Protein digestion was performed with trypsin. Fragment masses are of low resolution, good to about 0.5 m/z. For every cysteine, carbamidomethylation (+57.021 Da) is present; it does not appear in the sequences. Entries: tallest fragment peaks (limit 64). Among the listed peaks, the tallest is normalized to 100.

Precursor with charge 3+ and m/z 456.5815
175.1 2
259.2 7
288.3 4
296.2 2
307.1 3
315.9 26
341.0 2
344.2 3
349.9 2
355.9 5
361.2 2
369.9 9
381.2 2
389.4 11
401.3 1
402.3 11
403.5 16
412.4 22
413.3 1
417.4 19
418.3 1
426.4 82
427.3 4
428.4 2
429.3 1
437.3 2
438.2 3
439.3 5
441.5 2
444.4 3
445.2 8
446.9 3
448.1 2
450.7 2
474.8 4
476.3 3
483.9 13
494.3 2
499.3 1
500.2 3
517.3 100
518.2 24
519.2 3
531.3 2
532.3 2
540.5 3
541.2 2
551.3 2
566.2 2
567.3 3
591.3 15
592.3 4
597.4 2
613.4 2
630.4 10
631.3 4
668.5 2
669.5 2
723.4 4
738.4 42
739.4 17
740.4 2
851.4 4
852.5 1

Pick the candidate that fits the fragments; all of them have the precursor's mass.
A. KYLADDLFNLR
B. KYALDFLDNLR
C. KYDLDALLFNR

Best fit: B
A count of matched b and y ions gives 11 for A, 19 for B and 3 for C.

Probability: 99%
Identified fragments: 259.2 (y4^2), 288.3 (y2), 315.9 (y5^2), 369.9 (b6^2), 389.4 (y6^2), 402.3 (y3), 417.4 (b7-18^2), 426.4 (b7^2), 446.9 (y7^2), 476.3 (b4), 483.9 (b8^2), 500.2 (y4-17), 517.3 (y4), 518.2 (y4 13C), 591.3 (b5), 592.3 (b5 13C), 597.4 (b10^2), 630.4 (y5), 631.3 (y5 13C), 738.4 (b6), 739.4 (b6 13C), 851.4 (b7), 852.5 (b7 13C)